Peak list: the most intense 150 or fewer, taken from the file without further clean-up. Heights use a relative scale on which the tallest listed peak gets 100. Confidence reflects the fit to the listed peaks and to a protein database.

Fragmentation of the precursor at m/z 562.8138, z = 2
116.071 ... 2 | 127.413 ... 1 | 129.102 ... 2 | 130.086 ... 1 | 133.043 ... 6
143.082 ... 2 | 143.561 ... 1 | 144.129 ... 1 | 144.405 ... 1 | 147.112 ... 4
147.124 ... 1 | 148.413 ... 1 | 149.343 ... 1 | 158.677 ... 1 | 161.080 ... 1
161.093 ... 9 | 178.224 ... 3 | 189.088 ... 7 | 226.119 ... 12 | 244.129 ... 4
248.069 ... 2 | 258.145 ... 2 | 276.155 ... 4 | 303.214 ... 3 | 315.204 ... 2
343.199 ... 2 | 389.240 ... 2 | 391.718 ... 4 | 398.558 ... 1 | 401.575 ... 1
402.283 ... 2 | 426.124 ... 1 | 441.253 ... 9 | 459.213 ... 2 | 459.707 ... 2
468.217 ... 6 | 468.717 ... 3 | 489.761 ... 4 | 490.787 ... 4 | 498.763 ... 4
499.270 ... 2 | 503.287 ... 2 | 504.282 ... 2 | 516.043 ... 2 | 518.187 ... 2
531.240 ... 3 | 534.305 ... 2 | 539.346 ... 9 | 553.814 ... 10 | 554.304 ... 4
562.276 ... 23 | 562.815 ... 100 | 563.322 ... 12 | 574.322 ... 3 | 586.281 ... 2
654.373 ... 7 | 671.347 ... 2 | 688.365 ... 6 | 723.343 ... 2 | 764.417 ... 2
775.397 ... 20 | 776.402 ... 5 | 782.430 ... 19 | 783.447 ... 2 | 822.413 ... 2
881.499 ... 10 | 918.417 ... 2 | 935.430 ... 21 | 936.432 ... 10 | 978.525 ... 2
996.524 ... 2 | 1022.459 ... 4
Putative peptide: GSVVQDHVRK
Confidence: confident, 99%
Molecular formula: C47H81N17O15 | Mass error: +2.9 ppm | Backbone bonds with an ion: 9 of 9 | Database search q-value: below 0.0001 | Observed mass: 1123.613 Da | Order not fixed by the main ion series: none
Annotation: 147.11 y1; 303.21 y2; 402.28 y3; 539.35 y4; 654.37 y5; 782.43 y6; 391.72 y6^2; 881.50 y7; 441.25 y7^2; 490.79 y8^2; 534.31 y9^2; 244.13 b3; 343.20 b4; 586.28 b6; 723.34 b7; 822.41 b8; 978.53 b9; 489.76 b9^2; 129.10 y1-H2O; 130.09 y1-NH3; 764.42 y6-H2O; 226.12 b3-H2O; 315.20 a4; 553.81 precursor-H2O^2; 554.30 precursor-NH3^2; 562.82 precursor^2
Probably mixed in: TSC[Carbamidomethyl]SNANLEK (2+, m/z 562.26): 189.09 b2; 276.16 y2; 389.24 y3; 503.29 y4; 574.32 y5; 688.37 y6; 775.40 y7; 935.43 y8; 1022.46 y9

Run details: Enzyme: trypsin. Mass spectrometer Orbitrap Fusion Lumos, fragmentation HCD.